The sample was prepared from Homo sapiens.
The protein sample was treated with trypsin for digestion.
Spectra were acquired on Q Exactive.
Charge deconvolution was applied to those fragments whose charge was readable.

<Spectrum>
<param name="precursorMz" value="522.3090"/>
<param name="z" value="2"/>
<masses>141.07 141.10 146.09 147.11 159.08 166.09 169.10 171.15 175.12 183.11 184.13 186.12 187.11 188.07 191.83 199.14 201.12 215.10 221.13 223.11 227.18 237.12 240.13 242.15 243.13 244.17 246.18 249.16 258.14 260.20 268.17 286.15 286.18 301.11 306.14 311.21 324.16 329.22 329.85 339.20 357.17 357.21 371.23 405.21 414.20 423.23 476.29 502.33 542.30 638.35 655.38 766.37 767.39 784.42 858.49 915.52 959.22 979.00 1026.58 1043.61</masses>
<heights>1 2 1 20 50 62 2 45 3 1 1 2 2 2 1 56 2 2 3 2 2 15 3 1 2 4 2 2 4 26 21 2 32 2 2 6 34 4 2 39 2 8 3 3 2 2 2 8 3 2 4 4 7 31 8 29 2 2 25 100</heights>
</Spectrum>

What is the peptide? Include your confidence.
KGNEILELK 99%

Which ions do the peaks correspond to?
y(1) 147.11 | b(2)-NH3 169.10 | b(2) 186.12 | y(2) 260.20 | int. GNE 301.11 | int. NEI 357.17 | y(3)-H2O 371.23 | int. GNEI 414.20 | y(4) 502.33 | b(5) 542.30 | b(6)-NH3 638.35 | b(6) 655.38 | b(7)-NH3 767.39 | b(7) 784.42 | y(7) 858.49 | y(8) 915.52 | precursor 1043.61

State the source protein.
Nucleoprotein TPR (TPR, P12270), residues 215 to 223.

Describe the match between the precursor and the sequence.
theoretical_mz=522.3084; error=+1.1 ppm.

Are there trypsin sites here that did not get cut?
Missed after K1; count 1.

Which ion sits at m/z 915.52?
m/z 915.52 is labelled y(8), which refers to the last 8 residues (GNEILELK), charge 1+.